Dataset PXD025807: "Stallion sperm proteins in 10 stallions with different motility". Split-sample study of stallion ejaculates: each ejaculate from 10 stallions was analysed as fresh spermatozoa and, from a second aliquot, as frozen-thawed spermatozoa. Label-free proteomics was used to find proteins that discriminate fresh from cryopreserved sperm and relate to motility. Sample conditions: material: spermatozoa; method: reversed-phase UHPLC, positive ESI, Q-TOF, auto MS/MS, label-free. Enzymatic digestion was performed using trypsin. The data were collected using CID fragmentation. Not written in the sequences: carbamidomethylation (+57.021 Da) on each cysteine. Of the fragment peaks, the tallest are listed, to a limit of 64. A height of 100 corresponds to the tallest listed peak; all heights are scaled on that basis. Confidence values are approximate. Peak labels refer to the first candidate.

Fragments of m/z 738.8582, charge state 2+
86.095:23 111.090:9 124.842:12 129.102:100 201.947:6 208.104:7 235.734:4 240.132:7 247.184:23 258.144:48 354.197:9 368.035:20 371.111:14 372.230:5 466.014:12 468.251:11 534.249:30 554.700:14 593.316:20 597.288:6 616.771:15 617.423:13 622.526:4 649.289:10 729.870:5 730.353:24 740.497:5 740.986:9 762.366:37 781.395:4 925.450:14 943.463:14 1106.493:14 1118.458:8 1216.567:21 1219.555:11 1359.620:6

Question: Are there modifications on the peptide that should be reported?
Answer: No, nothing to report.

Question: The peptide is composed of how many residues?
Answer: It contains 13 residues.

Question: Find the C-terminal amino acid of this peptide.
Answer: Lysine, K.

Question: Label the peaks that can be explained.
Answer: 534.249: y5 | 762.366: y7 | 1106.493: y10 | 258.144: b2 | 943.463: b8 | 1216.567: b11 | 129.102: y1-H2O | 240.132: b2-H2O | 354.197: b3-NH3 | 468.251: b4-NH3 | 597.288: b5-NH3 | 925.450: b8-H2O | 730.353: precursor-NH3²⁺ | 86.095: imm L/I

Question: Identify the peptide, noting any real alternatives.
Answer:
1) KEINETIDGSENK | 99%

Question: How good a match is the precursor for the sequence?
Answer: A theoretical m/z of 738.8625 puts the error at -5.8 ppm.